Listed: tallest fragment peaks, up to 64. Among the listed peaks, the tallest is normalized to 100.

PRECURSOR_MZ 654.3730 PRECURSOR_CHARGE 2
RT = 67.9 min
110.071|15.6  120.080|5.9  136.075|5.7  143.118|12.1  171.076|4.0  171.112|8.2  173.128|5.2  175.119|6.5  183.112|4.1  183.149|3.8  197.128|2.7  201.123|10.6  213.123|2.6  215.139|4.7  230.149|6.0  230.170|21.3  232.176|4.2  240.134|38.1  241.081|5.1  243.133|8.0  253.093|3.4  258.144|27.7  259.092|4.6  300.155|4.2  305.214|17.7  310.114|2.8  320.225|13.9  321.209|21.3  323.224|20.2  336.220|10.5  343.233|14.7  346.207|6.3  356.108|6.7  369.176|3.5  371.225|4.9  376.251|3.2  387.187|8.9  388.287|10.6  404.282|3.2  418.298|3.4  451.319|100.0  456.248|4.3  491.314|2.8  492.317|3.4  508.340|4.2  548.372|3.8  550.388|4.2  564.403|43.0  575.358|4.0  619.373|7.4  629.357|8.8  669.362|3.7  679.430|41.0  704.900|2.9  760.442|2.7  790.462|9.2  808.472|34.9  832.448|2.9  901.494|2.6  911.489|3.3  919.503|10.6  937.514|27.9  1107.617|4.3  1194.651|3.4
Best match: ISGLEEDLK(+304.21)
Match probability: 99%
Modified residues: a TMTpro tag on K9
Precursor error: +0.7 ppm
Explained intensity: 65%
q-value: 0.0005
From protein: Rho-associated protein kinase 2 (Rock2, P70336)
Position in protein: 648-656
Taxon: Mus musculus
Precursor neutral mass: 1306.731 Da
Stretches of unproven order: none
Ion assignments: 451.319 y1 | 564.403 y2 | 679.430 y3 | 240.134 b3-H2O | 808.472 y4 | 937.514 y5 | 258.144 b3 | 305.214 cleaved tag | 343.233 a4 | 143.118 internal GL-CO | 919.503 y5-H2O | 201.123 b2 | 790.462 y4-H2O | 387.187 internal SGLE | 171.112 internal GL | 243.133 internal LE | 230.149 a3 | 173.128 a2 | 241.081 internal EE-H2O | 371.225 b4 | 215.139 internal LE-CO | 259.092 internal EE | 1107.617 y7 | 300.155 internal GLE | 183.112 b2-H2O | 1194.651 y8

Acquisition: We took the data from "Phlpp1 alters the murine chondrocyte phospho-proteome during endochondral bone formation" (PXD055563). The sample analysed here came from Mus musculus. Proteins were cut into peptides with trypsin. The instrument used was Orbitrap Fusion Lumos.